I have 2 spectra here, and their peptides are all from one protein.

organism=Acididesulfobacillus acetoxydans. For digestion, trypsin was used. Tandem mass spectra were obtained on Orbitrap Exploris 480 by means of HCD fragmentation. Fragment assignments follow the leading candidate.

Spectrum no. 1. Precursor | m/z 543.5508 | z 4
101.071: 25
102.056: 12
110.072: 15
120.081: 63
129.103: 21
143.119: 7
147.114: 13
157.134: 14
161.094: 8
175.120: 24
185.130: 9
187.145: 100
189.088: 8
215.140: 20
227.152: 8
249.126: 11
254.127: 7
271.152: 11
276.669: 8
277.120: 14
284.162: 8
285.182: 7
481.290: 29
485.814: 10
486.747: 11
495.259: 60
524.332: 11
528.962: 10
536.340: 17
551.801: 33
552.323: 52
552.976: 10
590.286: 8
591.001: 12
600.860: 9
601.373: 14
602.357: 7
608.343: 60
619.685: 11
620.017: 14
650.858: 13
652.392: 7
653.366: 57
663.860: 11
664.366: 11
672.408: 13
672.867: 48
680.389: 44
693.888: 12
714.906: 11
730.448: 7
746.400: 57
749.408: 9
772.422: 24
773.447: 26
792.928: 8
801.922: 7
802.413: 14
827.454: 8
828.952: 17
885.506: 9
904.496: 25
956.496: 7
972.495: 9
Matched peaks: {"y1 +R": 175.120, "y7 2+": 495.259, "y8 2+ +L": 551.801, "y9 2+ +L": 608.343, "y10 2+ +E": 672.867, "y11 2+ +F": 746.400, "b2 +NR": 271.152, "b4 +PL": 481.290, "b5 +A": 552.323, "b5 2+": 276.669, "b6 +Q": 680.389, "b7 +F": 827.454, "b8 +E": 956.496, "y7-NH3": 972.495, "y7-NH3 2+": 486.747, "y10-H2O 2+": 663.860, "y12-NH3 2+": 801.922, "b2-NH3": 254.127, "a5": 524.332, "a6": 652.392, "internal-LA-CO": 157.134, "internal-LA": 185.130, "internal-FE-CO": 249.126, "internal-FE": 277.120, "imm Q": 101.071, "imm E": 102.056, "imm H": 110.072, "imm F": 120.081, "y10-H2O 2+ isotope": 664.366}
Peptide: NRPLAQFELLPNYRFHR
ID confidence: secure, 99%

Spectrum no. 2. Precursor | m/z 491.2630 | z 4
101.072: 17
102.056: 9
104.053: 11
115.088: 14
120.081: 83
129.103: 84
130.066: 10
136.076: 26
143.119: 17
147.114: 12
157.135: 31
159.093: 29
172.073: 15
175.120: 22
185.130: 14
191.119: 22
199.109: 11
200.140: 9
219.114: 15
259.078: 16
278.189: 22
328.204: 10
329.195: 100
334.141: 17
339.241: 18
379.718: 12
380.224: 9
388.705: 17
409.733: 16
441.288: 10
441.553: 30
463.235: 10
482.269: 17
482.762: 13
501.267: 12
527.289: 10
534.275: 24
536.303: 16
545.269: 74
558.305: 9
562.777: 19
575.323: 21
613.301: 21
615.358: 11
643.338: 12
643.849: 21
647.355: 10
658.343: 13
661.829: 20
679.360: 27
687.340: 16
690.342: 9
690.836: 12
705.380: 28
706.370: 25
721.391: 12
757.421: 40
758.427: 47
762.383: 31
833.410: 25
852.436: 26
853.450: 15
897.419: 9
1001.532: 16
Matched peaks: {"y1 +R": 175.120, "y3 +PG": 329.195, "y9 2+": 562.777, "y10 2+ +T": 613.301, "y11 2+ +P": 661.829, "y11 3+": 441.553, "y12 2+ +G": 690.342, "b3 +PKI": 339.241, "y12-CH4SO 2+": 658.343, "imm E": 102.056, "imm M": 104.053, "imm F": 120.081, "imm Y": 136.076}
Peptide: PKIPFGPTYKEM[+15.9949]LDPGR
ID confidence: secure, 98%
Probable second peptide in the scan: FADIAGAMGK, charge 2, m/z 490.75; its peaks: y1 147.114, b2 219.114, b3 334.141, y5 463.235, y6 534.275, y7 647.355, y8 762.383

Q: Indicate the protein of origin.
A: Cysteine synthase (DEACI_0293, A0A8S0X182).

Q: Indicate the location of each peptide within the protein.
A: PKIPFGPTYKEMLDPGR (2-18), NRPLAQFELLPNYRFHR (178-194).

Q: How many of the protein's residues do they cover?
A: 8%, that is 34 of 450 residues.